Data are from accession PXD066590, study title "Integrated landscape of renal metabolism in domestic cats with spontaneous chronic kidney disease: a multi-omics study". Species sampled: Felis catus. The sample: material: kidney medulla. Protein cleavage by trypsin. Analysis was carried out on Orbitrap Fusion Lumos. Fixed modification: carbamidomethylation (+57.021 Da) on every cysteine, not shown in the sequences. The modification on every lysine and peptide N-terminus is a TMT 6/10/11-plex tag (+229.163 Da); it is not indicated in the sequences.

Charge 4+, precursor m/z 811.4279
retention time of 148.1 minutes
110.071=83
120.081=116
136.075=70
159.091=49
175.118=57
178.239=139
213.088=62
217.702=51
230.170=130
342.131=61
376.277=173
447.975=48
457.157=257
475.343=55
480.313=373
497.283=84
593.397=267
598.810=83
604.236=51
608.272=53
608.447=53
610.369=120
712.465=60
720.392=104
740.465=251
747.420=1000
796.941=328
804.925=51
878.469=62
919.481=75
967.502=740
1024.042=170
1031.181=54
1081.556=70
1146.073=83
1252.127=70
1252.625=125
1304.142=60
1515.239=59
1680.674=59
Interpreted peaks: 175.118: y1 +R, 497.283: y4 +PQP, 610.369: y5 +L, 796.941: y13(2+), 1024.042: y17(2+), 1081.556: y18(2+) +D, 1146.073: y19(2+) +E, 1252.127: y21(2+) +PD, 480.313: b2 +LH, 593.397: b3 +L, 740.465: b4 +F, 598.810: b8(2+), 712.465: a4, 213.088: internal PD, 342.131: internal PDE, 457.157: internal PDED, 110.071: immonium H, 120.081: immonium F, 230.170: whole tag, 1252.625: y21(2+) 13C
Best candidate: LHLFPDEDIPEDIRENLVEELPQPR
Estimated confidence: confident
Alternative assignments: -
PTMs: only the fixed ones
Molecular formula: C142[13C]4H229N36[15N]O46
Calculated monoisotopic mass: 3241.6822 Da
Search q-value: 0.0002
Organism: Felis catus
Order taken from the database: L1-H2, P5-D6, I9-D12, I13-E20, P22-P24